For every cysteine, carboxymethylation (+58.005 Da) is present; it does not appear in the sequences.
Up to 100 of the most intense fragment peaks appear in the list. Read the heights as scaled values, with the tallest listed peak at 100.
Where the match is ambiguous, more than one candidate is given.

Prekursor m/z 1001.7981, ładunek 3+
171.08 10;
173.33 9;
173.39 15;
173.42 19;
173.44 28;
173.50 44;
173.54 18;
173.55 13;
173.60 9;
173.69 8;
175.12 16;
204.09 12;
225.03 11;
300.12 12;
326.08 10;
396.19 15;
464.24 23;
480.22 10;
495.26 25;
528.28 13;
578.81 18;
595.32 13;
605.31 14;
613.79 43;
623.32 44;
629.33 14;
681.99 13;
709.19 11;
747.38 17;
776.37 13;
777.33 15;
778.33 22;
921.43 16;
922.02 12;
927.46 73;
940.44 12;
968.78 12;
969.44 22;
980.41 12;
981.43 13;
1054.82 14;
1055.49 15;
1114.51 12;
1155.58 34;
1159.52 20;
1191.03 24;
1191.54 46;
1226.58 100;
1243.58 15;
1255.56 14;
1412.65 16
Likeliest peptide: GPP[Oxidation]GAVGAP[Oxidation]GP[Oxidation]QGFQGPAGEP[Oxidation]GEP[Oxidation]GQTGPAGAR
How sure: long shot, 15%
Other possibilities: GPP[Oxidation]GAVGAP[Oxidation]GPQGFQGP[Oxidation]AGEP[Oxidation]GEP[Oxidation]GQTGPAGAR, long shot, 15%
Measured neutral mass: 3002.372 Da
Ion assignments for the leading candidate:
- 171.08: int. P[Oxidation]G
- 175.12: y1
- 300.12: int. GEP[Oxidation]
- 396.19: b5
- 464.24: y10²⁺
- 495.26: b6
- 528.28: y6
- 595.32: a8
- 605.31: b8-H2O
- 613.79: y13²⁺
- 623.32: b8
- 629.33: y7
- 927.46: y10
- 1191.03: y25²⁺
- 1191.54: y25²⁺ 13C
- 1226.58: y13
- 1412.65: y15

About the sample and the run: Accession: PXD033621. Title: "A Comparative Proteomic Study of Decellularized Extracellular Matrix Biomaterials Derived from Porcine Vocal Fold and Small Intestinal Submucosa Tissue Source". The biological source of the sample is Sus scrofa. Sample details: material: small intestinal submucosa; treatment: decellularized (commercial). Proteolytic enzyme: trypsin. The instrument was Orbitrap Fusion.